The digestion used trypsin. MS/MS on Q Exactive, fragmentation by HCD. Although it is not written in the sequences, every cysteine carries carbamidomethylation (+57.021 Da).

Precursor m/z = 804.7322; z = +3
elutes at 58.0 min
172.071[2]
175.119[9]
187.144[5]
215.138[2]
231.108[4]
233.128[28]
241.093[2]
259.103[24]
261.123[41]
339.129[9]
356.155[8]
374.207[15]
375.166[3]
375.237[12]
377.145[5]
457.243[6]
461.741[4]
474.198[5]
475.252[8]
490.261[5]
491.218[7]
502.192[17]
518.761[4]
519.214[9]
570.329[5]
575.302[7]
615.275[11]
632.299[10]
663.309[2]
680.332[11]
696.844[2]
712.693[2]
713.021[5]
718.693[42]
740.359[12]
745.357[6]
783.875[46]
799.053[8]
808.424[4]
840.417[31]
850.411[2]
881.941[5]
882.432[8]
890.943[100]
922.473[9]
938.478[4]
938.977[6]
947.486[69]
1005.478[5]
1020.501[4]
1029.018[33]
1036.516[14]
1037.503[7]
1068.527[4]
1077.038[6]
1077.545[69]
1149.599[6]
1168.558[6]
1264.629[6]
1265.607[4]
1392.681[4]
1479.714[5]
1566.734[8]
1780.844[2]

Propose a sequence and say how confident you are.
SGNPYITLSSQDINNKW(+3.99)DTVR (prob. 0.90)

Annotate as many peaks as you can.
890.943  y(15)²⁺
1077.545  y(18)²⁺
947.486  y(16)²⁺
783.875  y(13)²⁺
718.693  y(18)³⁺
261.123  internal PY
1029.018  y(17)²⁺
840.417  y(14)²⁺
233.128  internal PY-CO
259.103  b(3)
502.192  b(5)-NH3
374.207  internal PYI
1036.516  y(8)
740.359  y(12)²⁺
375.237  y(3)
680.332  y(5)
615.275  b(6)-NH3
632.299  b(6)
922.473  y(7)
175.119  y(1)
519.214  b(5)
339.129  b(4)-NH3
882.432  y(15)-NH3²⁺
1566.734  y(13)
799.053  prec-NH3³⁺
475.252  internal PYIT
356.155  b(4)
575.302  y(9)²⁺
938.977  y(16)-NH3²⁺
1149.599  y(9)
1264.629  y(10)
490.261  y(4)
881.941  y(15)-H2O²⁺
1479.714  y(12)
187.144  internal IT-CO
1068.527  y(18)-H2O²⁺
461.741  y(7)²⁺
808.424  y(6)
1020.501  b(10)
938.478  y(16)-H2O²⁺
518.761  y(8)²⁺
1392.681  y(11)
231.108  a(3)
375.166  internal NPY
172.071  internal GN
663.309  y(5)-NH3
696.844  y(11)²⁺
241.093  b(3)-H2O
215.138  internal IT